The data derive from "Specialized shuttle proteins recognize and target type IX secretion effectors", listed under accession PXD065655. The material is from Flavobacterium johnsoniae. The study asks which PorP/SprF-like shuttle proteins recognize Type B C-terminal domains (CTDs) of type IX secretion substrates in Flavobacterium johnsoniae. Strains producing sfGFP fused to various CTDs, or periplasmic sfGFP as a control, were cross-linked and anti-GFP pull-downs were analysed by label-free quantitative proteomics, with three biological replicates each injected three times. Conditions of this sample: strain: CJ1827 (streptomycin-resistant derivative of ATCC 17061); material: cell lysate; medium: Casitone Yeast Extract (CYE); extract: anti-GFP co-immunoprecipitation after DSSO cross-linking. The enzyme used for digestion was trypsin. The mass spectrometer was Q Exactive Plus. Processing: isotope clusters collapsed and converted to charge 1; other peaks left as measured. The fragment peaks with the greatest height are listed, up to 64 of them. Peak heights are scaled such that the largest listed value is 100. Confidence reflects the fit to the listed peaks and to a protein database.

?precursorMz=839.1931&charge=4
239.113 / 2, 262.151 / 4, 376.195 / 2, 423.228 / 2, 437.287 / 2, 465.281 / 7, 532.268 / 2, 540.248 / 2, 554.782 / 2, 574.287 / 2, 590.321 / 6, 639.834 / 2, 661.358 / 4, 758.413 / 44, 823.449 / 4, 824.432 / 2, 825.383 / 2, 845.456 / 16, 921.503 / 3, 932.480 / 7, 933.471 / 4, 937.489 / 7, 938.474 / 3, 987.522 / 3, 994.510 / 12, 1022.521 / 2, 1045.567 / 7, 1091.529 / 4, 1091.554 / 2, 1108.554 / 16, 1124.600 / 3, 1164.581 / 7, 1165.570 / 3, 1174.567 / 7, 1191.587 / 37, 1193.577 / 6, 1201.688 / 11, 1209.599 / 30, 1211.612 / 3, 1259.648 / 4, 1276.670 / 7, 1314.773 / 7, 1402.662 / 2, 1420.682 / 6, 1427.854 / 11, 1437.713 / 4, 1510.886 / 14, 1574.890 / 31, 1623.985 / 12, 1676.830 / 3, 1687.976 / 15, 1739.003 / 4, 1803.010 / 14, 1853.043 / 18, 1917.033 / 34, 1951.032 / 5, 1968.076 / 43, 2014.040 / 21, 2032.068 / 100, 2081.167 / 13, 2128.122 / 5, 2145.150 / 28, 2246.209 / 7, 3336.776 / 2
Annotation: 239.113 = int. TH; 262.151 = y2; 376.195 = y3; 423.228 = y8^2+; 437.287 = a4; 465.281 = b4; 554.782 = b10^2+; 590.321 = y5; 661.358 = y6; 758.413 = y7; 823.449 = b7; 825.383 = b15-NH3^2+; 845.456 = y8; 932.480 = y9; 937.489 = b8; 994.510 = b9; 1045.567 = y10; 1091.529 = b10-NH3; 1108.554 = b10; 1191.587 = b11-H2O; 1201.688 = y11; 1209.599 = b11; 1314.773 = y12; 1420.682 = b13-NH3; 1427.854 = y13; 1437.713 = b13; 1510.886 = y14-CH4SO; 1574.890 = y14; 1623.985 = y15-CH4SO; 1687.976 = y15; 1739.003 = y16-CH4SO; 1803.010 = y16; 1853.043 = y17-CH4SO; 1917.033 = y17; 1968.076 = y18-CH4SO; 2014.040 = y18-H2O; 2032.068 = y18; 2081.167 = y19-CH4SO; 2128.122 = y19-NH3; 2145.150 = y19; 2246.209 = y20
Peptide matches:
1) IITHPNFNGNTLDNDIM(ox)LIK(me2)LSSPATLNSR	fairly high
Modified residues: oxidation on M17 and dimethylation on K20 | Calculated monoisotopic mass: 3352.7449 Da | Mass error: -0.5 ppm | Bond coverage: 22 of 29 | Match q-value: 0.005 | Protein's organism: Sus scrofa | Precursor neutral mass: 3352.743 Da | Residues whose order the peaks leave open: I1-H4, P5-F7, T26-L27, S29-R30